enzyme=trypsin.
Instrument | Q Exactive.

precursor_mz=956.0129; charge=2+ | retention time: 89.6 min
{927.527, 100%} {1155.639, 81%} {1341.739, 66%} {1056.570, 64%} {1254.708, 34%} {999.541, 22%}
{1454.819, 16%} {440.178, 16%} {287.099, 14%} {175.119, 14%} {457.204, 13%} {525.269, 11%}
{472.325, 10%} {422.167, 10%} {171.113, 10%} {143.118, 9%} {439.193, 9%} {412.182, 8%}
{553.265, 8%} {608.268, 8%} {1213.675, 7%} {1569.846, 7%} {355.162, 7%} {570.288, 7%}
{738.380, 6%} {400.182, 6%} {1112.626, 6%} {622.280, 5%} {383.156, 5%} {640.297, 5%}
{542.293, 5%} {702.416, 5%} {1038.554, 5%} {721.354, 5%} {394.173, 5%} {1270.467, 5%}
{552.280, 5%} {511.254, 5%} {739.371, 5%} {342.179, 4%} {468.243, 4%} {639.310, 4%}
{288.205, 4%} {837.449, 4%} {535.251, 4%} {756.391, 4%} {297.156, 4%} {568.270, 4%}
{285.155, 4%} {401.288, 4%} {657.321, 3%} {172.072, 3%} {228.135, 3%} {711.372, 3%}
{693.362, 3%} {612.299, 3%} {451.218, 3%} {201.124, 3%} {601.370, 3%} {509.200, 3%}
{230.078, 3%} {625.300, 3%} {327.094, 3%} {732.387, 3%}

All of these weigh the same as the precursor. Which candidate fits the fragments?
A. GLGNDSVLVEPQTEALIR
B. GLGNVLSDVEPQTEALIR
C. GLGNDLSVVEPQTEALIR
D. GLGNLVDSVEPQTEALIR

Option C. The b and y ion matches total 16 for A, 14 for B, 20 for C and 14 for D.

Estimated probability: 99%
Peak identities: 143.118 a2 | 171.113 b2 | 172.072 internal GN | 175.119 y1 | 201.124 internal LS | 228.135 b3 | 230.078 internal ND | 285.155 internal LGN | 287.099 internal GND | 288.205 y2 | 342.179 b4 | 355.162 internal EPQ | 400.182 internal LGND | 401.288 y3 | 439.193 b5-18 | 440.178 b5-17 | 457.204 b5 | 472.325 y4 | 542.293 a6 | 552.280 b6-18 | 553.265 b6-17 | 570.288 b6 | 601.370 y5 | 639.310 b7-18 | 640.297 b7-17 | 657.321 b7 | 702.416 y6 | 738.380 b8-18 | 739.371 b8-17 | 756.391 b8 | 837.449 b9-18 | 927.527 y8 | 1038.554 y9-18 | 1056.570 y9 | 1155.639 y10 | 1254.708 y11 | 1341.739 y12 | 1454.819 y13 | 1569.846 y14